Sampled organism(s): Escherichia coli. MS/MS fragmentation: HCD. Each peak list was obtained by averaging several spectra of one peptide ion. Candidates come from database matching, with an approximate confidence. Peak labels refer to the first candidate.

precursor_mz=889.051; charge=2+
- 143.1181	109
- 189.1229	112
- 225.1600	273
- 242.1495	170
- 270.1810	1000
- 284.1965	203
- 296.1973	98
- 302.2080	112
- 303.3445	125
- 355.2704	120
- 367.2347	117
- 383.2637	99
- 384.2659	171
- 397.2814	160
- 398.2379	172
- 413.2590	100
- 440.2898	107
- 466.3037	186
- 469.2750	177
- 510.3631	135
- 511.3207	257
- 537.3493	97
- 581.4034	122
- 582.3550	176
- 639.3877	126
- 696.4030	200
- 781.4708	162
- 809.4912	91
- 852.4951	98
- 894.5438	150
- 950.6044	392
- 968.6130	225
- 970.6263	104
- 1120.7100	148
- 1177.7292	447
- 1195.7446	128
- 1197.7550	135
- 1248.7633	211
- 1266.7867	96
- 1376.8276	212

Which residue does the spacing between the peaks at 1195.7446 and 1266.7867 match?
That is a gap of 71.0421, so it matches alanine (A) (residue mass 71.0371).

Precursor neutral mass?
The calculation (m/z − 1.00728) × 2 returns 1776.087 Da.

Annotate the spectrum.
189.1229 [y1 +K[Acetyl]], 302.2080 [y2 +L], 968.6130 [y9], 1195.7446 [y12 +GGI], 1266.7867 [y13 +A], 270.1810 [b3 +VAV], 383.2637 [b4 +L], 440.2898 [b5 +G], 511.3207 [b6 +A], 582.3550 [b7 +A], 639.3877 [b8 +G], 696.4030 [b9 +G], 809.4912 [b10 +I], 284.1965 [y2-H2O], 397.2814 [y3-H2O], 510.3631 [y4-H2O], 894.5438 [y8-NH3], 143.1181 [a2], 355.2704 [a4], 242.1495 [internal LGA]

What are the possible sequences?
VAVLGAAGGIGQALALLLK[Acetyl] 99%